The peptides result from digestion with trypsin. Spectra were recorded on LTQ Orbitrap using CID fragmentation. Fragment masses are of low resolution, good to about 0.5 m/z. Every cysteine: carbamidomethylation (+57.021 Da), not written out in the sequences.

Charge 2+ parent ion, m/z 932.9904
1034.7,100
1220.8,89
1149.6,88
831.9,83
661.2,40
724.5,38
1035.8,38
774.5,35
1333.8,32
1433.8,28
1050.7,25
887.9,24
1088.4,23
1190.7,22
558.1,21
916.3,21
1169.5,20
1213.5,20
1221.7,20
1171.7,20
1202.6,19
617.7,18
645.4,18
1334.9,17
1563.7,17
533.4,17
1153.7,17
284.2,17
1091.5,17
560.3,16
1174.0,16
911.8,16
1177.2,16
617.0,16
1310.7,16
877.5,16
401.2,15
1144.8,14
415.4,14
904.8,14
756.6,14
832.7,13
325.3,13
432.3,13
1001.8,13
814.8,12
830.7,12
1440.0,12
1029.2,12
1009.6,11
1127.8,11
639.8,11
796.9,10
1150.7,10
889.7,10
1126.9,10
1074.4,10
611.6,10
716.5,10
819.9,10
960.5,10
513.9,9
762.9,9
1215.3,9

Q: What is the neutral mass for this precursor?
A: 1863.966 Da, calculated as (m/z − 1.00728) × 2.

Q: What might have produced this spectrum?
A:
1. SDTDLLADFILTKEQR, probability 0.99

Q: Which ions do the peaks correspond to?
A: 401.2 -> b4-H2O, 432.3 -> y3, 560.3 -> y4, 645.4 -> b6, 661.2 -> y5, 716.5 -> b7, 756.6 -> y6-H2O, 774.5 -> y6, 831.9 -> y14^2, 889.7 -> y15^2, 960.5 -> b9-H2O, 1034.7 -> y8, 1035.8 -> y8 M+1, 1091.5 -> b10, 1149.6 -> y9, 1150.7 -> y9 M+1, 1202.6 -> y10-H2O, 1220.8 -> y10, 1221.7 -> y10 M+1, 1333.8 -> y11, 1334.9 -> y11 M+1, 1433.8 -> b13

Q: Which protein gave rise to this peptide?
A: NifX-associated nitrogen fixation protein (D2JUE5, Rhizobium leguminosarum), residues 16 to 31.

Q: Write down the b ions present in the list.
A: b6, b7, b10 and b13.

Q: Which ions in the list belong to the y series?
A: y3, y4, y5, y6, y8, y9, y10, y11, y14 and y15.

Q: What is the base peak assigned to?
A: m/z 1034.7 corresponds to y8, i.e. the last 8 residues (FILTKEQR), charge 1+.